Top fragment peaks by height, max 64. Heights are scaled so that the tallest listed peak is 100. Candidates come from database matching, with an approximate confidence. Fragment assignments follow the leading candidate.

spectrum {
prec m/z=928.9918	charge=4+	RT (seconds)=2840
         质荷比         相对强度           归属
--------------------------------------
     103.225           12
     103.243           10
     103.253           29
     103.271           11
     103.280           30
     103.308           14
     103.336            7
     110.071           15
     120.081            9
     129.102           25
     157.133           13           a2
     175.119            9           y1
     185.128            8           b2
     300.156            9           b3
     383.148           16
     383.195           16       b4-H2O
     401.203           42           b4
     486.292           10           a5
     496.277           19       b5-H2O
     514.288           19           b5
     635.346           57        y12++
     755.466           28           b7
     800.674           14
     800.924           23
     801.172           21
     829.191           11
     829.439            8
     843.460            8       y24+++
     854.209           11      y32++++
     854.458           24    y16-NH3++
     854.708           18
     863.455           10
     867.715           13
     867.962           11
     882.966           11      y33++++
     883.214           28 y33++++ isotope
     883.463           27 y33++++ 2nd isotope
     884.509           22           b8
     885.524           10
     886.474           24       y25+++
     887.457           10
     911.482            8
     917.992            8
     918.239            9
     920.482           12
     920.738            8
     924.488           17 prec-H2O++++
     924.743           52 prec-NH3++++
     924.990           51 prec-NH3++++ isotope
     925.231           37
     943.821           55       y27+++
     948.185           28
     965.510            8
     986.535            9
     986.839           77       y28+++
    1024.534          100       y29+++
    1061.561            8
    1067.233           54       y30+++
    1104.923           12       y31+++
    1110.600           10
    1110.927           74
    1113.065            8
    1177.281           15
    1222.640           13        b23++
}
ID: AIDTLKLEGDEATGAQIVYRAVEAPLRQLACNAGR
Estimated confidence: probable
Also possible: none in contention
Calculated monoisotopic mass: 3711.9366 Da | Explained intensity: 59% | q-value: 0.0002 | Protein: Chaperonin GroEL (groEL, B2UKV8) | Position in protein: 424-458 | Organism: Akkermansia muciniphila | Measured neutral mass: 3711.938 Da | Order not shown by the fragments: A1-I2, G9-D10, A12-E23, A24-G34

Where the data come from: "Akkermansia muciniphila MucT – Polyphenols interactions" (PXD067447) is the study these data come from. The sample was sourced from Akkermansia muciniphila ATCC BAA-835. The sample: strain: MucT (ATCC BAA-835); material: cells; medium: basal medium; treatment: vehicle control; time: 21 h. The digestion used trypsin. How were the spectra acquired? On Orbitrap Exploris 480, using HCD.